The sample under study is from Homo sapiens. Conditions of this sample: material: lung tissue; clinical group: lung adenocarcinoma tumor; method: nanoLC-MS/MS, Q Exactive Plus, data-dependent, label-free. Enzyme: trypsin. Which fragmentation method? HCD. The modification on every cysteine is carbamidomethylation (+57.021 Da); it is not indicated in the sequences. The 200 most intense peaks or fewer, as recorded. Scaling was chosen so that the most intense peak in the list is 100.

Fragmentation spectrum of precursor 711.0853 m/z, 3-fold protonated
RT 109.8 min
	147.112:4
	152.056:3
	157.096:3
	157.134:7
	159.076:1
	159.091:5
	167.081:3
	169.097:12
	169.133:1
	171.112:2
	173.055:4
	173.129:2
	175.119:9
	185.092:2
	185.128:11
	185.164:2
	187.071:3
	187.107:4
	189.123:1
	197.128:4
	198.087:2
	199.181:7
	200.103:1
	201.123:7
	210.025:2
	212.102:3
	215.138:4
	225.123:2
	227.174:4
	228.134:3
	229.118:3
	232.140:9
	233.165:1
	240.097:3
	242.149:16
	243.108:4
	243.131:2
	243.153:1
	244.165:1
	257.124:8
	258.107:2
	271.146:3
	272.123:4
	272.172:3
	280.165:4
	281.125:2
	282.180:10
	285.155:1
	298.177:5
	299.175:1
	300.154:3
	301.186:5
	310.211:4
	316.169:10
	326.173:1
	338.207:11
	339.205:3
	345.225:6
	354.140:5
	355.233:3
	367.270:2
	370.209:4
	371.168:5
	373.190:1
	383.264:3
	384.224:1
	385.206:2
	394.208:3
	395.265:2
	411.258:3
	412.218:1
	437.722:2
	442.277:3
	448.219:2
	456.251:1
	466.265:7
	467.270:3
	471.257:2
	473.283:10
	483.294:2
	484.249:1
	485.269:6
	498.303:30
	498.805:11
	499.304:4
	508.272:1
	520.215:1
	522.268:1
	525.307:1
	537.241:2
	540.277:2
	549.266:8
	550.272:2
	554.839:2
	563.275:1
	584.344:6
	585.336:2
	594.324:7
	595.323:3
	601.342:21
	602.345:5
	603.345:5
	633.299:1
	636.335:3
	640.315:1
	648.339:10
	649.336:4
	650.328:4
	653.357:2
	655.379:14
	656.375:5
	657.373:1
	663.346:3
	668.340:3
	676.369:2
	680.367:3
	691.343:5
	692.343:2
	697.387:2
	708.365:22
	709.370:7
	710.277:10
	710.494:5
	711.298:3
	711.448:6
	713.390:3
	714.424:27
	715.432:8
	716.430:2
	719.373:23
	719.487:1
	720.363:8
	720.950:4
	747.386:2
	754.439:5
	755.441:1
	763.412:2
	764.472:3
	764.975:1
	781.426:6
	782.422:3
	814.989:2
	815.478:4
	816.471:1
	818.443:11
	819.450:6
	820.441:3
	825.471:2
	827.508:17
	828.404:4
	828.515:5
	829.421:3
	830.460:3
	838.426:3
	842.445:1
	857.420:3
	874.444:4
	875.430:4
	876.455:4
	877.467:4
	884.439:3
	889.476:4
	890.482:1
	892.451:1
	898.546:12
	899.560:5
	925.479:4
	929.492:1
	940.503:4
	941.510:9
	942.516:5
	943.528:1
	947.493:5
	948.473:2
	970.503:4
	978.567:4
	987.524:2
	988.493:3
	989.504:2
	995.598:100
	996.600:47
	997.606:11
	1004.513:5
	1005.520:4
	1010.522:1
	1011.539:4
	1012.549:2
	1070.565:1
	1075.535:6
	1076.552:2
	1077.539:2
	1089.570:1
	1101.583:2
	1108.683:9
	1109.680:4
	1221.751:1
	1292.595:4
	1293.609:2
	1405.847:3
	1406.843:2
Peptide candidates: {"QIIQQNPSLLPALLQQIGR as its M+1 isotope": "fairly confident, 90%"}
Modifications: none
Bond coverage: 14 of 18
Protein's organism: Homo sapiens
Matched peaks: 175.119 (y1), 232.140 (y2), 345.225 (y3), 473.283 (y4), 601.342 (y5), 714.424 (y6), 827.508 (y7), 898.546 (y8), 995.598 (y9), 498.303 (y9++), 1108.683 (y10), 554.839 (y10++), 1405.847 (y13), 242.149 (b2), 355.233 (b3), 483.294 (b4), 456.251 (y4-NH3), 978.567 (y9-NH3), 815.478 (y15-H2O++), 225.123 (b2-NH3), 338.207 (b3-NH3), 466.265 (b4-NH3), 594.324 (b5-NH3), 708.365 (b6-NH3), 892.451 (b8-NH3), 157.096 (internal PS-CO), 157.134 (internal AL-CO), 167.081 (internal PS-H2O), 169.097 (internal PA), 171.112 (internal IG), 173.129 (internal SL-CO), 185.092 (internal PS), 185.128 (internal AL), 199.181 (internal II-CO), 201.123 (internal SL), 212.102 (internal NP), 227.174 (internal II), 243.108 (internal QN), 257.124 (internal QQ), 280.165 (internal PSL-H2O), 282.180 (internal LPA), 298.177 (internal PSL), 370.209 (internal IQQ), 371.168 (internal QQN), 395.265 (internal LLPA), 411.258 (internal PSLL), 412.218 (internal NPSL), 484.249 (internal IQQN), 243.153 (b2 isotope), 467.270 (b4-NH3 isotope), 498.805 (y9++ isotope), 499.304 (y9++ 2nd isotope), 595.323 (b5-NH3 isotope), 602.345 (y5 isotope), 709.370 (b6-NH3 isotope), 715.432 (y6 isotope), 716.430 (y6 2nd isotope), 828.515 (y7 isotope), 996.600 (y9 isotope), 997.606 (y9 2nd isotope), 1109.680 (y10 isotope), 1406.843 (y13 isotope)